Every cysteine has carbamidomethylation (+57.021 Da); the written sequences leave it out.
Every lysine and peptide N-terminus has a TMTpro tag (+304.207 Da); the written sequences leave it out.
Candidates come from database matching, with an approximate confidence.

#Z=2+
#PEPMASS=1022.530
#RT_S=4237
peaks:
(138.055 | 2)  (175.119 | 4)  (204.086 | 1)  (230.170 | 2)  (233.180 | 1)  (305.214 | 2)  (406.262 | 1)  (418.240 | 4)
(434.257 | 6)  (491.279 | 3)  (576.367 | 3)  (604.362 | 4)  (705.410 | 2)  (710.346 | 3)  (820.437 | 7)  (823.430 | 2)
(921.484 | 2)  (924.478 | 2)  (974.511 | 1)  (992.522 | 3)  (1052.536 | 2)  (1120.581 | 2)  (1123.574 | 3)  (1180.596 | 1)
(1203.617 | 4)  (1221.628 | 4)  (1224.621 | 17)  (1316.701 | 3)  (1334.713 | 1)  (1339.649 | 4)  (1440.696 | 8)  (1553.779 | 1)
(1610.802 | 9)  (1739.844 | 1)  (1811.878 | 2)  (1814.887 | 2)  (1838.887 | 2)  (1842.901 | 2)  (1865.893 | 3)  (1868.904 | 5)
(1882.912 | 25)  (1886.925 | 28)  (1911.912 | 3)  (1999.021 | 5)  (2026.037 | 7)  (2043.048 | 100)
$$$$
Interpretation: EGITDTAQTIYETAAR
Estimated confidence: confident
PTMs: only the fixed ones; Chemical formula: C81[13C]7H143N21[15N]2O32; Monoisotopic mass: 2043.0445 Da; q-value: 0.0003; Observed mass: 2043.045 Da
Peak identities:
175.119 → y1
305.214 → tag ion
406.262 → a1
418.240 → y4
434.257 → b1
491.279 → b2
576.367 → a3
604.362 → b3
705.410 → b4
710.346 → y6
820.437 → b5
823.430 → y7
921.484 → b6
924.478 → y8
974.511 → b7-18
992.522 → b7
1052.536 → y9
1120.581 → b8
1123.574 → y10
1203.617 → b9-18
1221.628 → b9
1224.621 → y11
1316.701 → b10-18
1334.713 → b10
1339.649 → y12
1440.696 → y13
1553.779 → y14
1610.802 → y15

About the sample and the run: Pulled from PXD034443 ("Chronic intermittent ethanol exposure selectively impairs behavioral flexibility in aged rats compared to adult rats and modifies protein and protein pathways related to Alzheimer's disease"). Organism(s): Rattus norvegicus. The sample: material: hippocampus; time: aged (70 weeks old at start); tmt mix: ethanol gavage and water gavage rats; fraction: 18. enzyme=trypsin. Mass spectrometer used: Q Exactive HF.